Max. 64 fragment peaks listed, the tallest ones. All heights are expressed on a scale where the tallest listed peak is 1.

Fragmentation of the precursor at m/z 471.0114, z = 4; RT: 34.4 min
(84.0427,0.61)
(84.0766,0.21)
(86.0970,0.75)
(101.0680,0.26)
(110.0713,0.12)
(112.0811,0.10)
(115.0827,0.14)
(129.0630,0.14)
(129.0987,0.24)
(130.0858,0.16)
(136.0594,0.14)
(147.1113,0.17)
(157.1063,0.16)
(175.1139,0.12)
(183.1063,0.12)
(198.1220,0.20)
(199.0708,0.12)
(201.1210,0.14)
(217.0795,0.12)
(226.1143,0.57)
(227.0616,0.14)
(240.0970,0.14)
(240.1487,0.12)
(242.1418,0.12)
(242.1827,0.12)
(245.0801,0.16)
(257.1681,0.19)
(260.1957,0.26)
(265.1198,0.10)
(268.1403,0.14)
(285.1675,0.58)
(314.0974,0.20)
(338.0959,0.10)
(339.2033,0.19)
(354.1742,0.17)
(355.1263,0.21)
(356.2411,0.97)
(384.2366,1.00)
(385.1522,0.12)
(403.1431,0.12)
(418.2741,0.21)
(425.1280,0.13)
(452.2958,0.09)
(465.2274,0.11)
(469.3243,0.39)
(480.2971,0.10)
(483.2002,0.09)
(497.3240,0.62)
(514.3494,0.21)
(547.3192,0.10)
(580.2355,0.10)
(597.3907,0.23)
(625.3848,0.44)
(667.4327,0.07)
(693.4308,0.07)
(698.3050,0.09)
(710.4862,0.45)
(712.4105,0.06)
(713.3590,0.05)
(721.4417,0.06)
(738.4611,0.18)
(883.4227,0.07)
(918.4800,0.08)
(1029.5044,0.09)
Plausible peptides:
1) RQVIQLPQQQDESALK, probability 0.99
Modified residues: none
Chemical formula: C80H137N25O27
Precursor error: +2.6 ppm
Neutral mass: 1880.016 Da
Fragment annotation: imm(E-H2O) = 84.0427 | imm(L/I) = 86.0970 | y1-NH3 = 130.0858 | y1 = 147.1113 | internal-ES-H2O = 199.0708 | y4-NH3++ = 201.1210 | internal-ES = 217.0795 | b4-H2O++ = 240.1487 | internal-DE = 245.0801 | a2 = 257.1681 | y2 = 260.1957 | b2-NH3 = 268.1403 | b2 = 285.1675 | internal-QLP = 339.2033 | internal-PQQ = 354.1742 | a3 = 356.2411 | b3 = 384.2366 | internal-DESA = 403.1431 | y4 = 418.2741 | internal-IQLP = 452.2958 | a4 = 469.3243 | b4-NH3 = 480.2971 | b4 = 497.3240 | y5 = 547.3192 | a5 = 597.3907 | b5 = 625.3848 | b6-NH3 = 721.4417 | b6 = 738.4611 | y8 = 918.4800 | y9-NH3 = 1029.5044

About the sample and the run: Proteolysis was carried out with trypsin.